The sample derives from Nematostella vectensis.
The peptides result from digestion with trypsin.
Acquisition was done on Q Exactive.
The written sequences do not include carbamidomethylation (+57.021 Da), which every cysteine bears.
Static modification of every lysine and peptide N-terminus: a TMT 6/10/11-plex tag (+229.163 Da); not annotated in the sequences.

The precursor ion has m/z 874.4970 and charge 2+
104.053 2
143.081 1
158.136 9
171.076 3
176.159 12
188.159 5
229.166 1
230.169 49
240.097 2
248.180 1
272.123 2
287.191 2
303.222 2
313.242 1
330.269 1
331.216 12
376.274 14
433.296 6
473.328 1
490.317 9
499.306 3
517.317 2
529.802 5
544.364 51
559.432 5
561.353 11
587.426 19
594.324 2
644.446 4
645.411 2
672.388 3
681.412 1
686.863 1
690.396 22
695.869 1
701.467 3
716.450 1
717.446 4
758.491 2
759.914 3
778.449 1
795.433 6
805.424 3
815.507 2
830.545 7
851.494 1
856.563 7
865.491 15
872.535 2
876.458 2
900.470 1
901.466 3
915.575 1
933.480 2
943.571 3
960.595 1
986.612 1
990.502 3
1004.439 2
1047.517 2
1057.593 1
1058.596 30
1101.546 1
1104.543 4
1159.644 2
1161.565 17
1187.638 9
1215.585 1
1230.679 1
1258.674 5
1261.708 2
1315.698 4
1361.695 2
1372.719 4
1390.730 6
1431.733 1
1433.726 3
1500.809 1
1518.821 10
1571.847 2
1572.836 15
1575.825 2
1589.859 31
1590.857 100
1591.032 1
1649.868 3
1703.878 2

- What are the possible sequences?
  KGGGGGADEAGGK - 99%

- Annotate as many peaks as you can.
  230.169,cleaved tag
1058.596,b8
690.396,y5
587.426,b1
1161.565,y12
865.491,precursor-H2O++
376.274,y1
561.353,y4
1187.638,b9
490.317,y3
433.296,y2
559.432,a1
529.802,b8++
1258.674,b10
1315.698,b11
644.446,b2
1104.543,y11
1372.719,b12
805.424,y6
672.388,y5-H2O
701.467,b3
990.502,y9
943.571,b7
1047.517,y10
758.491,b4
815.507,b5
933.480,y8
594.324,b9++
872.535,b6
876.458,y7
1159.644,a9
915.575,a7
1230.679,a10
686.863,b12++